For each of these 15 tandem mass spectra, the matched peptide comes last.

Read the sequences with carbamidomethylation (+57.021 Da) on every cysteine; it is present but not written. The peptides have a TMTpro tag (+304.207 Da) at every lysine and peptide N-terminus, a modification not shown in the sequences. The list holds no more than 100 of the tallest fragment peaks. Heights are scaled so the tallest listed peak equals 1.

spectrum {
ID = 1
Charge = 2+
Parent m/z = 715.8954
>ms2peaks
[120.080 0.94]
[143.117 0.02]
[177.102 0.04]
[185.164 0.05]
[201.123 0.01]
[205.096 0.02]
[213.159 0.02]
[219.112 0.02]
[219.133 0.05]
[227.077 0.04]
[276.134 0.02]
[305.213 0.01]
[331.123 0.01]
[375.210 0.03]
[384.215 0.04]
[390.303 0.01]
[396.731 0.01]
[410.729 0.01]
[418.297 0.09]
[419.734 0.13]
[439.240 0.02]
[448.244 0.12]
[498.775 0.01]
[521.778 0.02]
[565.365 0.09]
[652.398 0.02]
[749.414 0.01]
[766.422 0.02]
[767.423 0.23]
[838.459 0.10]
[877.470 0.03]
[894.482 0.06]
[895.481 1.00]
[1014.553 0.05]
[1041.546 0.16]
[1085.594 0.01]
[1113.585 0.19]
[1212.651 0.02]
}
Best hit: LFSDAGFAVIS (0.99)
Fragment annotation: [(120.08, "immonium F"), (177.10, "internal GF-CO"), (185.16, "internal VI-CO"), (201.12, "y2-H2O"), (205.10, "internal GF"), (213.16, "internal VI"), (219.11, "internal FA"), (219.13, "y2"), (276.13, "internal AGF"), (305.21, "intact tag"), (331.12, "internal SDAG"), (390.30, "a1"), (418.30, "b1"), (565.37, "b2"), (652.40, "b3"), (749.41, "b4-H2O"), (767.42, "b4"), (838.46, "b5"), (877.47, "b6-H2O"), (895.48, "b6"), (1085.59, "a8"), (1113.59, "b8"), (1212.65, "b9")]

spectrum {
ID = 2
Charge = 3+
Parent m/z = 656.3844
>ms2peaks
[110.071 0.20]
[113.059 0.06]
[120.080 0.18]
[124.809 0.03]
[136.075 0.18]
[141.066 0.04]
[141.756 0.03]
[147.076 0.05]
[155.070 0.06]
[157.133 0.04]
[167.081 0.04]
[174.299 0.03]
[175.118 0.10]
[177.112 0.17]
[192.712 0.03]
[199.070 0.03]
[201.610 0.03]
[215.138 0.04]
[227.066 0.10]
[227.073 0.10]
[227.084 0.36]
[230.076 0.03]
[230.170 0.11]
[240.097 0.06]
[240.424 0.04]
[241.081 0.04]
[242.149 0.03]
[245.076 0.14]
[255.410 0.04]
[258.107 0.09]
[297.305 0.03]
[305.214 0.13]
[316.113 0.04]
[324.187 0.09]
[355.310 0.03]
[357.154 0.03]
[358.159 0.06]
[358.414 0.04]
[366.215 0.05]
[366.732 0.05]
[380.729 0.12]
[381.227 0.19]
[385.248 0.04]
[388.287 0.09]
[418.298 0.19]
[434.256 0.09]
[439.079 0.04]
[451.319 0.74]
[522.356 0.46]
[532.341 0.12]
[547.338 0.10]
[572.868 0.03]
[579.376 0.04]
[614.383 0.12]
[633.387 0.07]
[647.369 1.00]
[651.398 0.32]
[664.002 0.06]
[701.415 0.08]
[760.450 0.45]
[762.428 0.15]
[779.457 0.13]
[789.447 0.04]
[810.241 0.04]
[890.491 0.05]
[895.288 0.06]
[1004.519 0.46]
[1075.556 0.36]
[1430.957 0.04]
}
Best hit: IGGDLSNNKGINR with an M+1 precursor (0.98)
Fragment annotation: [(175.12, "y1"), (230.08, "internal GGD"), (305.21, "intact tag"), (418.30, "b1"), (532.34, "b3"), (647.37, "b4"), (760.45, "b5")]

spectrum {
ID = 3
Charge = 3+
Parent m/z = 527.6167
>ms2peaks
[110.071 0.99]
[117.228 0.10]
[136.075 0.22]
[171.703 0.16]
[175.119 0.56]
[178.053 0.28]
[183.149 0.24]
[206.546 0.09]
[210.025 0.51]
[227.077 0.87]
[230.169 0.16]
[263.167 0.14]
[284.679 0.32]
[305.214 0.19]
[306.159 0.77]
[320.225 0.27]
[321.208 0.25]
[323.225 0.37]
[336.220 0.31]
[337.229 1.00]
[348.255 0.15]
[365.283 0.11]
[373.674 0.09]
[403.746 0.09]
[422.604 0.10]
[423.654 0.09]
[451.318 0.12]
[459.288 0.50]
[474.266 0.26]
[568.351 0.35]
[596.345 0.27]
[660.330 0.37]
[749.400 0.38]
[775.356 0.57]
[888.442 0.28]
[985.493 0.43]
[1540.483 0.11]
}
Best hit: PGHPLDADAIDR (0.99)
Fragment annotation: [(110.07, "immonium H"), (175.12, "y1"), (305.21, "intact tag"), (403.75, "b5++"), (459.29, "b2"), (474.27, "y4"), (568.35, "a3"), (596.35, "b3"), (660.33, "y6"), (775.36, "y7"), (888.44, "y8"), (985.49, "y9")]

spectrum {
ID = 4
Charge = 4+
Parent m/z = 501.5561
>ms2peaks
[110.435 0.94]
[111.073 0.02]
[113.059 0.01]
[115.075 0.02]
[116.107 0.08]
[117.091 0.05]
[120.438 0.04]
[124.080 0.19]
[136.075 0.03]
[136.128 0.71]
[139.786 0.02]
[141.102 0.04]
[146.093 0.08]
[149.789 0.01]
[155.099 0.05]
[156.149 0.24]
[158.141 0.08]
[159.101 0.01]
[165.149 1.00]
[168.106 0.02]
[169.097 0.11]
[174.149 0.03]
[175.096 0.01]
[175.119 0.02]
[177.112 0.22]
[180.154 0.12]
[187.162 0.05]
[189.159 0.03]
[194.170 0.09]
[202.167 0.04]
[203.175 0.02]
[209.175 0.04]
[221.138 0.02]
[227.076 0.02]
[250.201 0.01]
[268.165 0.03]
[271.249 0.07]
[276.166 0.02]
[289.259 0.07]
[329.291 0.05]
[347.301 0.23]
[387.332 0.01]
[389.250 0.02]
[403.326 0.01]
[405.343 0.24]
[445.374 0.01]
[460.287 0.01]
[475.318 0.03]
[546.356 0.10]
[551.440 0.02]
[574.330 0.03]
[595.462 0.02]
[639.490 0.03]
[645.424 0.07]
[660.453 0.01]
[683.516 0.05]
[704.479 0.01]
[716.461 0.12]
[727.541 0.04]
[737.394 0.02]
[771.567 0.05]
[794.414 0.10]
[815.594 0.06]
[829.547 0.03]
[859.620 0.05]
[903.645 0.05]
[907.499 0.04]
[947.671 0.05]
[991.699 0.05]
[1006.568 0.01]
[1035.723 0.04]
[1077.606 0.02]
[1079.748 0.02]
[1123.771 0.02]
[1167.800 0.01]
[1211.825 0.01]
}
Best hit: GLAVAIPAVLGYNALTR (0.90)
Fragment annotation: [(136.08, "immonium Y"), (175.12, "y1"), (276.17, "y2"), (389.25, "y3"), (460.29, "y4"), (475.32, "b2"), (546.36, "b3"), (574.33, "y5"), (645.42, "b4"), (716.46, "b5"), (737.39, "y6"), (794.41, "y7"), (829.55, "b6"), (907.50, "y8"), (1006.57, "y9"), (1077.61, "y10")]

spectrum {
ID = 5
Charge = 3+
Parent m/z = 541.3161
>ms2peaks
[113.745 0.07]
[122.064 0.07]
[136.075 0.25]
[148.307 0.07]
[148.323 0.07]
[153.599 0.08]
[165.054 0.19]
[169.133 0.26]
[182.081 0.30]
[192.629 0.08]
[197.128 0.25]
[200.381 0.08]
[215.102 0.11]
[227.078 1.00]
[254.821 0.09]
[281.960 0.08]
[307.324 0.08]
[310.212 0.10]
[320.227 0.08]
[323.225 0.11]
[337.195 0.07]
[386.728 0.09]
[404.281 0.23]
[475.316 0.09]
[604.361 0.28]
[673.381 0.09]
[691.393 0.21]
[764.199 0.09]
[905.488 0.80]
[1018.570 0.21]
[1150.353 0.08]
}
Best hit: VAESVDLPVILY (0.99)
Fragment annotation: [(136.08, "immonium Y"), (169.13, "internal PV-CO"), (182.08, "y1"), (197.13, "internal PV"), (215.10, "internal VD"), (310.21, "internal LPV"), (404.28, "b1"), (475.32, "b2"), (604.36, "b3"), (673.38, "b4-H2O"), (691.39, "b4"), (905.49, "b6"), (1018.57, "b7")]

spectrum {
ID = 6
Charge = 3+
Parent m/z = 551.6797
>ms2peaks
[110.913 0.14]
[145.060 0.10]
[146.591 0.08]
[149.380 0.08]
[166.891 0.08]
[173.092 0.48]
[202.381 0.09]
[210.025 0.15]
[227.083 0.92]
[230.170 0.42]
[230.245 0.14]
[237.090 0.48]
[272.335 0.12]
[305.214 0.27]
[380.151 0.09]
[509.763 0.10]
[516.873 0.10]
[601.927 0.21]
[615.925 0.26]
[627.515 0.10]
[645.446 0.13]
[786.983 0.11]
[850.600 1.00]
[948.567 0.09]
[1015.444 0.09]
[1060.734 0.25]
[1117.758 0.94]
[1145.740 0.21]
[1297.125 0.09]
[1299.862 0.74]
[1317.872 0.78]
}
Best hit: IKPIGLSVM(ox)A (0.99)
Fragment annotation: [(173.09, "y2-CH4SO"), (237.09, "y2"), (305.21, "intact tag"), (615.93, "b6++"), (850.60, "b2"), (1060.73, "b4"), (1117.76, "b5"), (1299.86, "b7-H2O"), (1317.87, "b7")]

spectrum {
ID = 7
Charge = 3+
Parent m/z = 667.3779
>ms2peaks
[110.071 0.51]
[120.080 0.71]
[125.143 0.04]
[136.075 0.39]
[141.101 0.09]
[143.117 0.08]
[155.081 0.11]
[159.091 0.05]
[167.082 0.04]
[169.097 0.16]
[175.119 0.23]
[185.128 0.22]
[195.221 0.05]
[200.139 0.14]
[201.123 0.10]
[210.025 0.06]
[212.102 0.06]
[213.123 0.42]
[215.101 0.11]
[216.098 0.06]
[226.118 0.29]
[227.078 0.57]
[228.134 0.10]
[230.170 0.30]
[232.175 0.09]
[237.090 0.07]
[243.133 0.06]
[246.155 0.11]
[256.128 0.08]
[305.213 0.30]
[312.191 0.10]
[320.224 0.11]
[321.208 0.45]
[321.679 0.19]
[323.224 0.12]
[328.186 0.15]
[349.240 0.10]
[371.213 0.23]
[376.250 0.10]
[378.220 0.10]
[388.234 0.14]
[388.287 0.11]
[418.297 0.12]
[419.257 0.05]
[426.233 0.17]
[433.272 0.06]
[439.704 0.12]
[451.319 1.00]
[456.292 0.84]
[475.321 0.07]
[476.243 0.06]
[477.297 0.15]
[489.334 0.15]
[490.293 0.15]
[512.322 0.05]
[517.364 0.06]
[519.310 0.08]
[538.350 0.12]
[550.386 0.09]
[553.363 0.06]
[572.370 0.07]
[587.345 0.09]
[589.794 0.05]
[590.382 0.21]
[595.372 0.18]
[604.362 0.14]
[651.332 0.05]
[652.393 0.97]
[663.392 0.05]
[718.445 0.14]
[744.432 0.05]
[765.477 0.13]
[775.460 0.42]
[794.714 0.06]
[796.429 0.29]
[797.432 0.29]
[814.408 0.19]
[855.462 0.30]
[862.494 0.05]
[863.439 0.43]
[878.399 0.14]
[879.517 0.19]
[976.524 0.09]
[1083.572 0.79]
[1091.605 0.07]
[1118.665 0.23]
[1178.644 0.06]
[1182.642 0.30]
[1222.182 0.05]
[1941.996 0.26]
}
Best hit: ALTQGLSDLPGADPAIR with an M+1 precursor (0.99)
Fragment annotation: [(175.12, "y1"), (305.21, "intact tag"), (321.68, "y6++"), (376.25, "b1"), (456.29, "y4"), (489.33, "b2"), (572.37, "b3-H2O"), (590.38, "b3"), (718.45, "b4"), (775.46, "b5"), (796.43, "y8"), (797.43, "y8 isotope")]

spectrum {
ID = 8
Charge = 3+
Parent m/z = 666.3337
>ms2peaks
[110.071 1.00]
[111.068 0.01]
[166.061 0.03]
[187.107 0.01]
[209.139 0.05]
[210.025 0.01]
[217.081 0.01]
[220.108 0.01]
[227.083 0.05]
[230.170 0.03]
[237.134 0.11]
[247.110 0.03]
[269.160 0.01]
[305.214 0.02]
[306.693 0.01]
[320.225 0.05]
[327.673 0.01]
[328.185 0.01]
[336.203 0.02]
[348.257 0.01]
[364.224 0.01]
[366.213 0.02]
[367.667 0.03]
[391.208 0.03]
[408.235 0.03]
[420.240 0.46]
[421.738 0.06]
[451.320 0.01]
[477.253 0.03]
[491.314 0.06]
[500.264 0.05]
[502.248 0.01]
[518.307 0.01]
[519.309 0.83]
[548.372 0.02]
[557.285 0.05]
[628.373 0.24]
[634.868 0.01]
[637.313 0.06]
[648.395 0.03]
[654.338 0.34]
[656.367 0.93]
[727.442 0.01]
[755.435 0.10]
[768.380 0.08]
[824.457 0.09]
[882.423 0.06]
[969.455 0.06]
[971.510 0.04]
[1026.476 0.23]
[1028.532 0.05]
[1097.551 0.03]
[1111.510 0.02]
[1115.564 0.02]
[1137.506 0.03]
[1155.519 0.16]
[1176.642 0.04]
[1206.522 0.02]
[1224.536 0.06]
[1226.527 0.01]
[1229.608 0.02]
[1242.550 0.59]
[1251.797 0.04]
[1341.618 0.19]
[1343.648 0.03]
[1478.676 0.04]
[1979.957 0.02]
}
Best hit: DVHVSEGSNNPGPRPM (0.99)
Fragment annotation: [(110.07, "immonium H"), (187.11, "internal VS"), (209.14, "internal VH-CO"), (217.08, "internal SE"), (237.13, "internal VH"), (247.11, "y2"), (305.21, "intact tag"), (327.67, "y6++"), (336.20, "internal VHV"), (408.24, "internal PGPR"), (420.24, "b1"), (421.74, "b5++"), (477.25, "b6-H2O++"), (491.31, "a2"), (500.26, "y4"), (519.31, "b2"), (557.29, "y5"), (628.37, "a3"), (637.31, "y6-NH3"), (654.34, "y6"), (656.37, "b3"), (727.44, "a4"), (755.44, "b4"), (768.38, "y7"), (824.46, "b5-H2O"), (882.42, "y8"), (969.46, "y9"), (971.51, "b6"), (1026.48, "y10"), (1028.53, "b7"), (1097.55, "b8-H2O"), (1115.56, "b8"), (1137.51, "y11-H2O"), (1155.52, "y11"), (1224.54, "y12-H2O"), (1229.61, "b9"), (1242.55, "y12"), (1341.62, "y13"), (1343.65, "b10"), (1478.68, "y14")]

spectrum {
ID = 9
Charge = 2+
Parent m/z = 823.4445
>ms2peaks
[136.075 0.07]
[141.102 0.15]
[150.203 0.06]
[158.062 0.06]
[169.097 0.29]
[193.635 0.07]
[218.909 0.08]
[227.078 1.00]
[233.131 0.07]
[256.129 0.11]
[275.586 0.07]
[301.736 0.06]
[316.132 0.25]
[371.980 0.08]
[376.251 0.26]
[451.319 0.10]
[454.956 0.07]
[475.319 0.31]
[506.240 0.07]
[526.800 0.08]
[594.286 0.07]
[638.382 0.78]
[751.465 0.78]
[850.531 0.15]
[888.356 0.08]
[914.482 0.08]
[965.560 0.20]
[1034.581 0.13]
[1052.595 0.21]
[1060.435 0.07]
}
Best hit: AVYIVDSPAM(ox)LF (0.95); else AVYIVDSP(ox)AMLF (0.05)
Localization is not certain.
Fragment annotation for the leading candidate: [(136.08, "immonium Y"), (141.10, "internal PA-CO"), (169.10, "internal PA"), (256.13, "internal SPA"), (316.13, "internal PAM(ox)"), (376.25, "b1"), (475.32, "b2"), (638.38, "b3"), (751.47, "b4"), (850.53, "b5"), (965.56, "b6"), (1034.58, "b7-H2O"), (1052.60, "b7")]

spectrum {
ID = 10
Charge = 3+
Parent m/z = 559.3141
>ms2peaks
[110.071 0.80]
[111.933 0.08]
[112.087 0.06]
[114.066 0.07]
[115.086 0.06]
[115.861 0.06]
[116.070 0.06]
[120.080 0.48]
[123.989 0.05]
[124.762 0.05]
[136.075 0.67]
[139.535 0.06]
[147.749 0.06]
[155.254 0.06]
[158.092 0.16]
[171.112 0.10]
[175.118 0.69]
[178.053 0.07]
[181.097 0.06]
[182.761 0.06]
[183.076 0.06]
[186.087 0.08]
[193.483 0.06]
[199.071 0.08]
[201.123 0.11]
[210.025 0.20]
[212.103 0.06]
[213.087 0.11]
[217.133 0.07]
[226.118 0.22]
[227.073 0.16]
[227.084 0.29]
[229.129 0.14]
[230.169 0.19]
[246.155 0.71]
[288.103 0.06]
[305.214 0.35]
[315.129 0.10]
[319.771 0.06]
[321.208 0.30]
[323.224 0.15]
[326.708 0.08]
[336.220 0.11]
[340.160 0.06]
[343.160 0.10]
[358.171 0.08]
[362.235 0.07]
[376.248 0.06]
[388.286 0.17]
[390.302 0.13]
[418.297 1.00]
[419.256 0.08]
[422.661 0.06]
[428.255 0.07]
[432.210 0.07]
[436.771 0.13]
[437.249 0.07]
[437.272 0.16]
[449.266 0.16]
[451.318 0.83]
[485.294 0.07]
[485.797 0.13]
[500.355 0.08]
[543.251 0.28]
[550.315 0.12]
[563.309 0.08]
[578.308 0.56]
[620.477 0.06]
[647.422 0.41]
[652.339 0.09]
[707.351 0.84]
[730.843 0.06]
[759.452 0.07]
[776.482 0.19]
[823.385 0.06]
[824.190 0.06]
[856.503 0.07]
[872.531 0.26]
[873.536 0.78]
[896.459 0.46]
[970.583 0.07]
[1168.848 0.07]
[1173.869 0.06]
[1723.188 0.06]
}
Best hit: GSQ(deam)EPPQFIVLR (0.98)
Fragment annotation: [(112.09, "immonium R-NH3"), (120.08, "immonium F"), (158.09, "y1-NH3"), (175.12, "y1"), (305.21, "intact tag"), (362.24, "b1"), (428.26, "y7-NH3++"), (436.77, "y7++"), (449.27, "b2"), (485.29, "y8++"), (500.36, "y4"), (550.32, "a3"), (578.31, "b3"), (647.42, "y5"), (707.35, "b4"), (872.53, "y7")]

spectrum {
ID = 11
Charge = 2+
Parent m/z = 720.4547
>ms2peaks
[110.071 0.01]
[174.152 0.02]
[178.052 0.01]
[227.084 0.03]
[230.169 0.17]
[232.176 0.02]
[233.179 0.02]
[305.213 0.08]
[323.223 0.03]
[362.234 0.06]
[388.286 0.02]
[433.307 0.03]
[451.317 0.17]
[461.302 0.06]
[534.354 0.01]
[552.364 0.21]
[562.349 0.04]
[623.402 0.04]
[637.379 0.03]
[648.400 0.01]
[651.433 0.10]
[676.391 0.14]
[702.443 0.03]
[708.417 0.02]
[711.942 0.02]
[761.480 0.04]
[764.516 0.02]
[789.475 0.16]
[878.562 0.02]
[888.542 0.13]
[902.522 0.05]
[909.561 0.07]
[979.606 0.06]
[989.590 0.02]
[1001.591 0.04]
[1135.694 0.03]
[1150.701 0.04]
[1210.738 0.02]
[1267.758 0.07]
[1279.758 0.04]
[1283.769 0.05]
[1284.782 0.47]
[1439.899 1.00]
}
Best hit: GVTNIVTK (0.99)
Fragment annotation: [(305.21, "intact tag"), (362.23, "b1"), (433.31, "a2"), (451.32, "y1"), (461.30, "b2"), (534.35, "a3"), (552.36, "y2"), (562.35, "b3"), (648.40, "a4"), (651.43, "y3"), (676.39, "b4"), (711.94, "parent-NH3++"), (761.48, "a5"), (764.52, "y4"), (789.48, "b5"), (878.56, "y5"), (888.54, "b6"), (979.61, "y6"), (989.59, "b7"), (1439.90, "parent")]

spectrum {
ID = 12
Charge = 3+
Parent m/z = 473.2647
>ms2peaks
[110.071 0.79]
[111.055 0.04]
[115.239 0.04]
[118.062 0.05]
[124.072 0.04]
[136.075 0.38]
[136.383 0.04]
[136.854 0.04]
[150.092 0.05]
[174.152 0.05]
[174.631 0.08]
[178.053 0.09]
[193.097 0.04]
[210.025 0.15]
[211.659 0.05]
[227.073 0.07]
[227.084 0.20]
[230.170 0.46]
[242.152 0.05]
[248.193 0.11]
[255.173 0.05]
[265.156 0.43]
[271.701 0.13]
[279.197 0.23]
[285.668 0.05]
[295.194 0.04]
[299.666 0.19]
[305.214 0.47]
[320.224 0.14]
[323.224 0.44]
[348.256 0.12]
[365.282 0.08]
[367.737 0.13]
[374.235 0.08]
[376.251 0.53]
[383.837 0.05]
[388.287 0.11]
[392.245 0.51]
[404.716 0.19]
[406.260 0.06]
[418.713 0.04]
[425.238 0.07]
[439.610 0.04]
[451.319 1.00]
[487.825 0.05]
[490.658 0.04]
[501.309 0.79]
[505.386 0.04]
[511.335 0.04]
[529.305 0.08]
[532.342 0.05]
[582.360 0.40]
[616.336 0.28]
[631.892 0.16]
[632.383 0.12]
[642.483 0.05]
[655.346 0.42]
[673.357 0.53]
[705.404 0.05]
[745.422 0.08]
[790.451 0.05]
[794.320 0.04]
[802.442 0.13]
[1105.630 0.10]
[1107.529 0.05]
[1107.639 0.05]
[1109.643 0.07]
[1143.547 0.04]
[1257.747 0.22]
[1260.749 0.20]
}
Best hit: SHSGYMK (0.99)
Fragment annotation: [(110.07, "immonium H"), (136.08, "immonium Y"), (265.16, "b2++"), (299.67, "b3-H2O++"), (305.21, "intact tag"), (392.25, "b1"), (418.71, "b5++"), (451.32, "y1"), (501.31, "a2"), (529.31, "b2"), (582.36, "y2"), (616.34, "b3"), (655.35, "b4-H2O"), (673.36, "b4"), (745.42, "y3"), (802.44, "y4")]

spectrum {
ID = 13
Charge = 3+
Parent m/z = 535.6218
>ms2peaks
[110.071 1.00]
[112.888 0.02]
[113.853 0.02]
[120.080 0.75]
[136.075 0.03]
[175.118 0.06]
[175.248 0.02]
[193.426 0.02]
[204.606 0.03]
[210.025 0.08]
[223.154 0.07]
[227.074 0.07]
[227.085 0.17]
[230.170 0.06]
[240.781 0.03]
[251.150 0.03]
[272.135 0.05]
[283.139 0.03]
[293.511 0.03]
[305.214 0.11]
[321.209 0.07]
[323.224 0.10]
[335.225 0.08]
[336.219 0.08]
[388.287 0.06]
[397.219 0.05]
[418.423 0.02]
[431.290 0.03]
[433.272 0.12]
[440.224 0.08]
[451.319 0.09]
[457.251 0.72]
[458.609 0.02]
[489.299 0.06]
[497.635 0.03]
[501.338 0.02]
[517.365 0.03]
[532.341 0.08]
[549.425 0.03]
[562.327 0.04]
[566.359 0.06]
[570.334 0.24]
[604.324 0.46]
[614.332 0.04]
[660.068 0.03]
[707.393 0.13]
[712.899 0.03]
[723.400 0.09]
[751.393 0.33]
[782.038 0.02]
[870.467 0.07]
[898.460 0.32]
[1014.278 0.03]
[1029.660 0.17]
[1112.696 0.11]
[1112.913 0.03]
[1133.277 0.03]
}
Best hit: PSDFFHIPANR (0.99)
Fragment annotation: [(110.07, "immonium H"), (120.08, "immonium F"), (175.12, "y1"), (223.15, "internal HI-CO"), (251.15, "internal HI"), (272.14, "y2-NH3"), (283.14, "internal PAN"), (305.21, "intact tag"), (440.22, "y4-NH3"), (457.25, "y4"), (489.30, "b2"), (570.33, "y5"), (604.32, "b3"), (707.39, "y6"), (723.40, "a4"), (751.39, "b4"), (870.47, "a5"), (898.46, "b5")]

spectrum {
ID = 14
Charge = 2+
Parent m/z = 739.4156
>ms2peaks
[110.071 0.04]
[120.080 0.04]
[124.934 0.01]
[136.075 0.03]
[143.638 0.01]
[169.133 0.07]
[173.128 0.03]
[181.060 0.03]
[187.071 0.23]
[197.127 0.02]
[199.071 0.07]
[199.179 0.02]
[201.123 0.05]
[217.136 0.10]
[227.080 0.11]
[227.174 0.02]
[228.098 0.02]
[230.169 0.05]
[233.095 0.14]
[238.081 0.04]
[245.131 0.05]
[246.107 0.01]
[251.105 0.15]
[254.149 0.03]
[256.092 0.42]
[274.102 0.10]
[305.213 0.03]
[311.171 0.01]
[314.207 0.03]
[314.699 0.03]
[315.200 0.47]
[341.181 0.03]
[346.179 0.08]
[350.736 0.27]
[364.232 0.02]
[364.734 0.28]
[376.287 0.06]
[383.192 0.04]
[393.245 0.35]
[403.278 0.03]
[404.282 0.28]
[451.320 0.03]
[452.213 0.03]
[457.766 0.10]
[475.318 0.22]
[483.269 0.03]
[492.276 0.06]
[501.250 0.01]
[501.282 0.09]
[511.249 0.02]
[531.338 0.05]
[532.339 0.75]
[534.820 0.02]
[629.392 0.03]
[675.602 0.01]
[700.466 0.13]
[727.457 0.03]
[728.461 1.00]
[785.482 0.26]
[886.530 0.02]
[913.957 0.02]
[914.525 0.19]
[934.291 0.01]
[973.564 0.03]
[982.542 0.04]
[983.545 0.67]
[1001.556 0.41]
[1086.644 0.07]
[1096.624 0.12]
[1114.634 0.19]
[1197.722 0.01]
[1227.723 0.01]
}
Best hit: VAGPVGESLIMT (0.99)
Fragment annotation: [(169.13, "internal PV-CO"), (173.13, "internal SL-CO"), (187.07, "internal GE"), (197.13, "internal PV"), (199.18, "internal LI-CO"), (201.12, "internal SL"), (217.14, "internal IM-CO"), (227.17, "internal LI"), (233.10, "y2-H2O"), (245.13, "internal IM"), (251.11, "y2"), (254.15, "internal GPV"), (256.09, "internal GES-H2O"), (274.10, "internal GES"), (305.21, "intact tag"), (311.17, "internal GPVG"), (314.21, "internal SLI"), (346.18, "y3-H2O"), (376.29, "a1"), (383.19, "internal PVGE"), (404.28, "b1"), (475.32, "b2"), (532.34, "b3"), (629.39, "b4"), (700.47, "a5"), (728.46, "b5"), (785.48, "b6"), (886.53, "a7"), (914.53, "b7"), (973.56, "a8"), (983.55, "b8-H2O"), (1001.56, "b8"), (1086.64, "a9"), (1096.62, "b9-H2O"), (1114.63, "b9"), (1227.72, "b10")]

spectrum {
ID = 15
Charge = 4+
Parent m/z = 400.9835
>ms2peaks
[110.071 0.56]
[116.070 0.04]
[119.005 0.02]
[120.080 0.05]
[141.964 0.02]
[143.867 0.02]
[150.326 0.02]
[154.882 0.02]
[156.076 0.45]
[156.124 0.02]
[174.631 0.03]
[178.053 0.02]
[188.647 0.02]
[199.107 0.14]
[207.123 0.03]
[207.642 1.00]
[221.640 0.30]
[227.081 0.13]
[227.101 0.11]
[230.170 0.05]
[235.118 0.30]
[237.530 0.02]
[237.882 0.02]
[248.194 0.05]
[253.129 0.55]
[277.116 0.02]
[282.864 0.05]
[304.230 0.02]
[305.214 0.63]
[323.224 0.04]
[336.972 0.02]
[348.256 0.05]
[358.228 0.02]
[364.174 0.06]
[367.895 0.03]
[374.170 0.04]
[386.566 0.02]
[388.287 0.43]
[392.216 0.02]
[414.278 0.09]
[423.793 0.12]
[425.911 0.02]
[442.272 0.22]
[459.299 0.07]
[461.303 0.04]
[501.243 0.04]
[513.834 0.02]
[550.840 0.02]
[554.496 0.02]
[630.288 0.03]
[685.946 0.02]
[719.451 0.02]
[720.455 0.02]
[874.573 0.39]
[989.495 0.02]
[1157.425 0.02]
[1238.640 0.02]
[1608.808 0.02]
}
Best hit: HKPEFTPH (0.99)
Fragment annotation: [(110.07, "immonium H"), (120.08, "immonium F"), (156.08, "y1"), (199.11, "internal TP"), (221.64, "b1++"), (227.10, "internal PE"), (235.12, "y2-H2O"), (253.13, "y2"), (277.12, "internal EF"), (305.21, "intact tag"), (364.17, "y6++"), (374.17, "internal PEF"), (414.28, "a1"), (442.27, "b1"), (501.24, "y4"), (550.84, "b4++"), (630.29, "y5"), (874.57, "b2")]

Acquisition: The sample was digested using trypsin. Instrument for these spectra: Orbitrap Exploris 480. The software merged each recognised isotope cluster into one peak at charge 1.